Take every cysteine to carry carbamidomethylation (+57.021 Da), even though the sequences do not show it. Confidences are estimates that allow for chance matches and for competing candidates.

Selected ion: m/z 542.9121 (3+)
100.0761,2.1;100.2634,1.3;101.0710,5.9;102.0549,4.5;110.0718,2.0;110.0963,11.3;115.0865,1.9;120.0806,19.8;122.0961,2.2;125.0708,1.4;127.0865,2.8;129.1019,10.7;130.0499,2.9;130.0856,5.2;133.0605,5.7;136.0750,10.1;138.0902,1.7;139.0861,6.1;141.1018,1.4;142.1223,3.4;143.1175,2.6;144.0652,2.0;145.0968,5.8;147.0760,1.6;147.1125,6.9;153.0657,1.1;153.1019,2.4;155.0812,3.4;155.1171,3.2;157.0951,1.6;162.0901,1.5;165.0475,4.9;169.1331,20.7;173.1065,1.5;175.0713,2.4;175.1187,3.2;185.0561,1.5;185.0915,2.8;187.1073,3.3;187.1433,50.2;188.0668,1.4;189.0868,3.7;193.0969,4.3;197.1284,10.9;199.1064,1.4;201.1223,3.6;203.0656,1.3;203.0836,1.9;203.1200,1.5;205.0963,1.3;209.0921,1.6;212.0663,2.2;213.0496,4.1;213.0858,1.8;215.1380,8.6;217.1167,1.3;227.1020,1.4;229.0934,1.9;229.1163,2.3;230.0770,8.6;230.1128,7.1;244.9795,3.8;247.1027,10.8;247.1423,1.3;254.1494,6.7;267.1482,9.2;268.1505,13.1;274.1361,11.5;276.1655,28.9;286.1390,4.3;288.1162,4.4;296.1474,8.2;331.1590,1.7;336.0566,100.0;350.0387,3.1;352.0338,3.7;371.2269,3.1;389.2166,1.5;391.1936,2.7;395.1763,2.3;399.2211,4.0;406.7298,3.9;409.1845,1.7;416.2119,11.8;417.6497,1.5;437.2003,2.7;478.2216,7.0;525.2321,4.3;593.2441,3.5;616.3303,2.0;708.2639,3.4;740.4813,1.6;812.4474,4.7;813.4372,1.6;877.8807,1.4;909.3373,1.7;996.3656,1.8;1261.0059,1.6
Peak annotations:
  136.0750 Imm-Y
  175.1187 y(1)
  187.1433 a(2)
  197.1284 b(2)-18
  215.1380 b(2)
  254.1494 int(PVG)
  276.1655 y(2)
  391.1936 y(3)
  478.2216 y(4)
  593.2441 y(5)
  909.3373 y(8)
Candidate: TIPVGYSSNDDSDTR, probability 99%
Elemental formula: C66H103N19O29; Intensity explained: 23%; Precursor neutral mass: 1625.714 Da; Order not shown by the fragments: T1-I2, P3-S7, S8-D10

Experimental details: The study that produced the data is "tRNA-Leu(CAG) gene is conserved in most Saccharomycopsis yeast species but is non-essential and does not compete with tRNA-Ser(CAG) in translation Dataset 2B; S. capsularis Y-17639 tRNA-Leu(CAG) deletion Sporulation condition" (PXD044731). The sample originates from Saccharomycopsis capsularis. The study asks whether the conserved tRNA-Leu(CAG) gene in Saccharomycopsis yeasts, which translate CUG as serine, contributes to translation, particularly during sporulation. This dataset covers a tRNA-Leu(CAG) deletion strain of S. capsularis grown under sporulation conditions, analysed by shotgun proteomics to check how CUG codons are translated. Cells scraped from YM agar after 24 days; Preomics iST lysis, LysC/trypsin digestion, optional iST fractionation; C18 nanoLC (60 or 180 min gradient) on Q Exactive, data-dependent top-12 HCD. The sample: strain: NRRL Y-17639; genotype: tRNA-Leu(CAG) deletion; material: cells; treatment: sporulation condition; medium: YM agar; time: 24 days at 25 °C. The proteins were cleaved with trypsin. These spectra were measured on Q Exactive. Peaks come from MaxQuant's processed lists, in which most multiply charged fragments are given as 1+.